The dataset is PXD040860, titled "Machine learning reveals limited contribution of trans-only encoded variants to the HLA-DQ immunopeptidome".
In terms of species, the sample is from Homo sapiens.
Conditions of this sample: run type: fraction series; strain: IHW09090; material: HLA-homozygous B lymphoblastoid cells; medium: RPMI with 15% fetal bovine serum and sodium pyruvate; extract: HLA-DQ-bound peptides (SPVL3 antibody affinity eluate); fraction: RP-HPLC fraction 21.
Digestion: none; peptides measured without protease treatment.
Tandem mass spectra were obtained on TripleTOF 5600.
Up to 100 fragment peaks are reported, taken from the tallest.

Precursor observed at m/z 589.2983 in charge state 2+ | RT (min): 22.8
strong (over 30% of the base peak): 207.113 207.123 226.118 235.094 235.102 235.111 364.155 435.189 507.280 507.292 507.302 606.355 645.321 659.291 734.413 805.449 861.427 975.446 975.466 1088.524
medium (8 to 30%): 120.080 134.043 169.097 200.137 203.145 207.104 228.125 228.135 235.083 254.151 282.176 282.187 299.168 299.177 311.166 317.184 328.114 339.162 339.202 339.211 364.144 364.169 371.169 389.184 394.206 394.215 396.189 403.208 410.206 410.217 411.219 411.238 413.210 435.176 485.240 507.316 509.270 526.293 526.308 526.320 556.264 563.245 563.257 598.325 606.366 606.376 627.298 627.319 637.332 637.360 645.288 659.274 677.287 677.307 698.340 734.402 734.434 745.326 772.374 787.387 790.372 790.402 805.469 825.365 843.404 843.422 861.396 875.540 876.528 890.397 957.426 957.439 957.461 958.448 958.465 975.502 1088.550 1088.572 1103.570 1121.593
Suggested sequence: SFEAQGGLANIA (0.99)
Mods: none | Calculated mass: 1176.5775 Da | Error: +3.9 ppm | Cleavages seen: 9 of 11 | Protein match: HLA class II histocompatibility antigen, DP alpha 1 chain (HLA-DPA1, P20036) | Protein positions: 84-95 | Residues the ladder does not order: S1-F2
Peak labels:
120.080,immonium F
207.113,a2
228.135,internal GGL
235.111,b2
317.184,y3
364.155,b3
435.189,b4
563.245,b5
598.325,y7-NH3
659.274,b7-H2O
677.287,b7
772.374,b8-H2O
790.372,b8
843.404,b9-H2O
861.396,b9
957.439,b10-H2O
975.446,b10
1088.550,b11